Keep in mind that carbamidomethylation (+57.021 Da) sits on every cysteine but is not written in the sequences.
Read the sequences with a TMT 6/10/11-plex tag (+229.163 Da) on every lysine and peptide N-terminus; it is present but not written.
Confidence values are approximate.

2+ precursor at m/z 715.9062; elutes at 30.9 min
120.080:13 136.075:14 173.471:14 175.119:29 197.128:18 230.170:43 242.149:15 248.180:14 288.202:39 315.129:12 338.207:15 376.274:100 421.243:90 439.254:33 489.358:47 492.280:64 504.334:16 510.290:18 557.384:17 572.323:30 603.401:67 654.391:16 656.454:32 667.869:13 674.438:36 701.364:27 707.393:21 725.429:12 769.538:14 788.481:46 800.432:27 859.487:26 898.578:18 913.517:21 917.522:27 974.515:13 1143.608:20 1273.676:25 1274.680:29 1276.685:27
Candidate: NIDEVLTELR (prob. 0.99)
Formula: C59[13C]4H108N15[15N]O21
Error: -0.1 ppm
Share of listed intensity explained: 33%
Bond coverage: 7 of 9
From protein: AP complex subunit beta (CTHT_0039490, G0S4A6)
Species: Chaetomium thermophilum
Measured neutral mass: 1429.798 Da
Labelled peaks: y(1) +R (175.12); y(2) +L (288.20); y(7) (859.49); y(8) +D (974.52); b(3) +NID (572.32); b(4) +E (701.36); b(5) +V (800.43); b(6) +L (913.52); b(8) +TE (1143.61); y(7)-H2O++ (421.24); p-NH3++ (707.39); cleaved tag (230.17)

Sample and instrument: The specimen is from Thermochaetoides thermophila. Protease used: trypsin. The fragmentation method was HCD, and the measurements were made on Q Exactive Plus.